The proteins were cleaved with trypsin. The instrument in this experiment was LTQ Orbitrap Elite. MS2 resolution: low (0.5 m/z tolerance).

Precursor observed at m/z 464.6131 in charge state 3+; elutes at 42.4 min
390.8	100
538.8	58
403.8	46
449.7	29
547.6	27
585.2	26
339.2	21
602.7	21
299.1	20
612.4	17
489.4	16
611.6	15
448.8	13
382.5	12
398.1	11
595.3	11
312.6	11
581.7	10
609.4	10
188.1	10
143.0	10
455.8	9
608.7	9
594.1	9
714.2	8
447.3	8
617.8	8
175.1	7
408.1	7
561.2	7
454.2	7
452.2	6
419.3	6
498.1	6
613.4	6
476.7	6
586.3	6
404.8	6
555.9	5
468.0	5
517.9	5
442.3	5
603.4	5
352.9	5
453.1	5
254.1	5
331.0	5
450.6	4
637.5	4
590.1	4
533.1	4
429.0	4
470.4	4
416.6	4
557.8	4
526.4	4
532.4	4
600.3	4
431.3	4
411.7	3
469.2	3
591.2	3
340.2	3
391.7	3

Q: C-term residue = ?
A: Residue: arginine (R).

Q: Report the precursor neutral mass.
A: 1390.817 Da. Working: subtract the proton mass 1.00728 from the m/z, then multiply by 3.

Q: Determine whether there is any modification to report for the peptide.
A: Yes: carbamidomethylation on the N-terminus.

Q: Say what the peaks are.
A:
175.1 y1
312.6 y5^2+
390.8 y6^2+
547.6 y9^2+
611.6 y10^2+
299.1 b2
398.1 b3
612.4 b5
609.4 b10^2+
143.0 a1
538.8 y9-NH3^2+ or y9-H2O^2+
613.4 b5 isotope

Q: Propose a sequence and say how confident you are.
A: [+57.0215]-LQVVDRPRPVR
Reliability: highly likely, 90%
Lower-ranked matches: none in contention

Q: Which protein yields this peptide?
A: Fatty acid synthase (A0A8C0RN63), residues 569 to 579; the same sequence is also encoded elsewhere (other genes: 3).

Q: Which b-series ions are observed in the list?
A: b2, b3, b5 and b10.